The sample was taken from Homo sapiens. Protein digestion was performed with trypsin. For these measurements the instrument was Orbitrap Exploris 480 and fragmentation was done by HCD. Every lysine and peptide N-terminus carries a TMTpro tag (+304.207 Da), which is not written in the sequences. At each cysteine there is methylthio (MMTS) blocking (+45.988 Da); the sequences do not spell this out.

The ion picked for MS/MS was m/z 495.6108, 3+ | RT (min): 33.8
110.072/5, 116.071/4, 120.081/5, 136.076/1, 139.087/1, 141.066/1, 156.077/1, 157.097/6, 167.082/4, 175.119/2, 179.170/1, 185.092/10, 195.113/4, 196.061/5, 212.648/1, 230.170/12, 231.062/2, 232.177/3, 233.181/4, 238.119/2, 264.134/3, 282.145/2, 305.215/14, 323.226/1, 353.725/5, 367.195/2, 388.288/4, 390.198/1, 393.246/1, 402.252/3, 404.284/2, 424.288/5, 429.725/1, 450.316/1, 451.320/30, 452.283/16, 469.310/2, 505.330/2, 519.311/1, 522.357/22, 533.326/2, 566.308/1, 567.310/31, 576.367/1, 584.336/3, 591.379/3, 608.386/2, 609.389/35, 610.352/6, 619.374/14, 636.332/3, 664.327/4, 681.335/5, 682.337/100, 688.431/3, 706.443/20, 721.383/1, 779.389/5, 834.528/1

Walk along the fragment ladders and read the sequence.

For precursor m/z 495.6108 and charge 3+: neutral mass 1483.811 Da.

The y ions, taken from the C-terminus, build up from water plus a proton (19.018):
y1 451.320: +432.302 = K(+304.21)
y2 522.357: +71.037 = A
y3 609.389: +87.032 = S
y4 706.443: +97.054 = P
Interval from the last y ion to the full peptide (MH+): 778.37 = a stretch of undetermined residues

Stepping through the b ions from the N-terminus, beginning from a proton (1.007):
b1 452.283: +451.276 = F with the terminal +304.21
b2 567.310: +115.027 = D
b3 682.337: +115.027 = D
b4 779.389: +97.052 = P

Match: FDDPPSAK, calculated mass 1483.817 Da.

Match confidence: 0.99
Assignments:
m/z 451.320: y1
m/z 522.357: y2
m/z 609.389: y3
m/z 706.443: y4
m/z 353.725: y4^2
m/z 402.252: y5^2
m/z 452.283: b1
m/z 567.310: b2
m/z 682.337: b3
m/z 779.389: b4
m/z 505.330: y2-NH3
m/z 591.379: y3-H2O
m/z 688.431: y4-H2O
m/z 393.246: y5-H2O^2
m/z 664.327: b3-H2O
m/z 424.288: a1
m/z 157.097: int PS-CO
m/z 167.082: int PS-H2O
m/z 185.092: int PS
m/z 195.113: int PP
m/z 231.062: int DD
m/z 264.134: int PPS-H2O
m/z 282.145: int PPS
m/z 120.081: F immonium
m/z 305.215: whole tag